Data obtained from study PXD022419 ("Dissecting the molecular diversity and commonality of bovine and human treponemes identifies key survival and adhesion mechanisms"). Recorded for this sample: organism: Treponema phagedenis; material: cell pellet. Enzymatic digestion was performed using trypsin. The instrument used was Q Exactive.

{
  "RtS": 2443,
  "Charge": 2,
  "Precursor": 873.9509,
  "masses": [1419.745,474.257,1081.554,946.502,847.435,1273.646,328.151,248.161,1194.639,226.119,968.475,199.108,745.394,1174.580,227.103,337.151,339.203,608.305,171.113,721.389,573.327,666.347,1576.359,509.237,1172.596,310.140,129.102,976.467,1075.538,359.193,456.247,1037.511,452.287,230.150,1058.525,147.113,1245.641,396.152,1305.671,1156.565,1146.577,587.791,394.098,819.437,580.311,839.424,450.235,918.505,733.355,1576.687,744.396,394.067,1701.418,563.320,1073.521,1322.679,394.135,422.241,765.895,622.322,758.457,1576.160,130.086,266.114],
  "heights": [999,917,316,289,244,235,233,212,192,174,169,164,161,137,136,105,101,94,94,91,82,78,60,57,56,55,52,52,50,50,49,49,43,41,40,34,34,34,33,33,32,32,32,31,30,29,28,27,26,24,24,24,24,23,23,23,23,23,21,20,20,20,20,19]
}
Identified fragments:
y_1-H2O 129.102
y_1-NH3 130.086
y_1 147.113
a_2 171.113
b_2 199.108
internal PQ 226.119
internal PE 227.103
y_2-H2O 230.150
y_2 248.161
b_3-H2O 310.140
b_3 328.151
internal PQI 339.203
y_3-H2O 359.193
internal EEH 396.152
internal PQII 452.287
y_4-H2O 456.247
y_4 474.257
internal IEEH 509.237
y_5 573.327
b_10^2+ 587.791
b_6 666.347
y_13-H2O^2+ 765.895
y_7 839.424
y_8 968.475
b_9 1037.511
y_9 1081.554
a_10 1146.577
b_10-H2O 1156.565
b_10 1174.580
y_10 1194.639
a_11 1245.641
b_11 1273.646
y_11-NH3 1305.671
y_12 1419.745
Rank 1: TPEPQIIEEHVPETK - firm, 99%
Modifications: none; Theoretical neutral mass: 1745.8836 Da; Mass error: +2.1 ppm; Matched intensity: 74%; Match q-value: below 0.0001; Neutral mass: 1745.887 Da; Order taken from the database: T1-P2, P4-Q5, P12-E13